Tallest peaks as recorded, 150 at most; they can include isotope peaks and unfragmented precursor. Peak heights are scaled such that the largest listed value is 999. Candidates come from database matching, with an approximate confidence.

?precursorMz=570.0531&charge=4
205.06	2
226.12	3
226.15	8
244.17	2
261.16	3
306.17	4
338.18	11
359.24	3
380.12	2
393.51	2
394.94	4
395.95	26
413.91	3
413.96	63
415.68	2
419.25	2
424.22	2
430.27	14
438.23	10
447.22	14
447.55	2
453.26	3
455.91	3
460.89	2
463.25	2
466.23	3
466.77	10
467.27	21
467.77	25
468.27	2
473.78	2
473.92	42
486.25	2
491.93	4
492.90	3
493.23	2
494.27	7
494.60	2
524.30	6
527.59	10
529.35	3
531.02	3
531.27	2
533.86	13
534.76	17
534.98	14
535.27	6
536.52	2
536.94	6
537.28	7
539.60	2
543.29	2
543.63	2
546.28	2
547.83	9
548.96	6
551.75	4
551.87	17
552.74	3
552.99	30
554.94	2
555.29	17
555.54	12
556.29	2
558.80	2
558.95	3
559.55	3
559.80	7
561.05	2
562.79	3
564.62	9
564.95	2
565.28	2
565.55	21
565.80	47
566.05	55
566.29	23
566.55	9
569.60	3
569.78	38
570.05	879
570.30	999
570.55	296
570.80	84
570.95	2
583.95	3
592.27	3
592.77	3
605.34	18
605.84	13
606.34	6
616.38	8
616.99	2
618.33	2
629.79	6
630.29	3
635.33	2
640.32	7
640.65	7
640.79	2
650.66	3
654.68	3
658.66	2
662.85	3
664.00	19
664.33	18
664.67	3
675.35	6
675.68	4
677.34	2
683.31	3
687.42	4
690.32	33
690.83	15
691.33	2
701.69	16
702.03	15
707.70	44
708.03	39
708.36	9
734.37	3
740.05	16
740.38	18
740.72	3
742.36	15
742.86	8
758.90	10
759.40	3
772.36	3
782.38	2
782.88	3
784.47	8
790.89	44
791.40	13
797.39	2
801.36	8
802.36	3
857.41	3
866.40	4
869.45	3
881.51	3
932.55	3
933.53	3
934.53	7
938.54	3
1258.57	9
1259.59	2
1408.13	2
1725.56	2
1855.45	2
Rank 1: RPGAAASGERDDRGPPASVAALR
Confidence: almost certain, 99%
Modified residues: none
Formula: C93H157N35O32
Theoretical neutral mass: 2276.1734 Da
Precursor error: +4.3 ppm
Explained intensity: 80%
Bonds covered: 20 of 22
Protein: Breakpoint cluster region protein (BCR, P11274)
Protein positions: 133-155
Fragment annotation: 226.12 is int. PGA; 359.24 is y3; 430.27 is y4; 447.22 is b13 3+; 447.55 is b13 3+ isotope; 453.26 is b5; 466.23 is b14 3+; 494.27 is y14 3+; 494.60 is y14 3+ isotope; 524.30 is b6; 529.35 is y5; 531.02 is y22 4+; 531.27 is y22 4+ isotope; 534.76 is b11 2+; 535.27 is b11 2+ isotope; 537.28 is y15 3+; 547.83 is y11 2+; 556.29 is y16 3+; 565.55 is precursor-H2O 4+; 565.80 is precursor-NH3 4+; 566.05 is precursor-NH3 4+ isotope; 566.29 is precursor-NH3 4+ 2nd isotope; 566.55 is precursor-NH3 4+ 3rd isotope; 570.05 is precursor 4+; 570.30 is precursor 4+ isotope; 570.55 is precursor 4+ 2nd isotope; 570.80 is precursor 4+ 3rd isotope; 592.27 is b12 2+; 592.77 is b12 2+ isotope; 605.34 is y12 2+; 605.84 is y12 2+ isotope; 606.34 is y12 2+ 2nd isotope; 616.38 is y6; 640.32 is b20 3+; 662.85 is y13 2+; 664.00 is b21 3+; 664.33 is b21 3+ isotope; 664.67 is b21 3+ 2nd isotope; 675.35 is y21 3+; 675.68 is y21 3+ isotope; 687.42 is y7; 690.32 is b14-NH3 2+; 690.83 is b14-NH3 2+ isotope; 691.33 is b14-NH3 2+ 2nd isotope; 701.69 is b22 3+; 702.03 is b22 3+ isotope; 707.70 is y22 3+; 708.03 is y22 3+ isotope; 708.36 is y22 3+ 2nd isotope; 784.47 is y8; 797.39 is b9; 866.40 is b18-NH3 2+; 881.51 is y9; 938.54 is y10

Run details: Organism: Homo sapiens. The sample: run type: fraction series; material: cell lysate tryptic digest; method: 2D SCX-RP UHPLC-MS/MS, long gradients; fraction: SCX 500 mM salt step. The protease used was trypsin. The experiment used HCD for fragmentation.